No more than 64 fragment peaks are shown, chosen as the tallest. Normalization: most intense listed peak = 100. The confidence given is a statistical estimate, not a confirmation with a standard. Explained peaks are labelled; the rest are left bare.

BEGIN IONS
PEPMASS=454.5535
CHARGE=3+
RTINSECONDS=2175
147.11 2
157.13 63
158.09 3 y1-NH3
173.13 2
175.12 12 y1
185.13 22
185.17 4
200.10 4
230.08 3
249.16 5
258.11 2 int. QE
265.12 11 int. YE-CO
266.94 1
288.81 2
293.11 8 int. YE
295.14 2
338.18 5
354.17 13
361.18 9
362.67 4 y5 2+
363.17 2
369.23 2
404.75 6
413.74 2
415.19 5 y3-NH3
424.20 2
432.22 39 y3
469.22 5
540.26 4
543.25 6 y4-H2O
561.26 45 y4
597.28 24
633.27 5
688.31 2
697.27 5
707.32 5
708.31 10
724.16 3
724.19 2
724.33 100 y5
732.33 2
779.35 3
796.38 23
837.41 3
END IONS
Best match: [-17.0265]-QQELRYEQER
How sure: leaning, 75%
Next best: [-17.0265]-QQERLYEQER - doubtful, 15%
The order of two neighbouring residues is in doubt.
Observed mass: 1360.639 Da
Looks chimeric with: IAQGAMYR, charge 2, m/z 455.23; its peaks: 185.13: b2; 338.18: y2; 469.22: y3; 540.26: y4; 597.28: y5; 796.38: y7

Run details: Derived from Mus musculus. Proteins were proteolysed with trypsin. Setup: Orbitrap Exploris 480, HCD.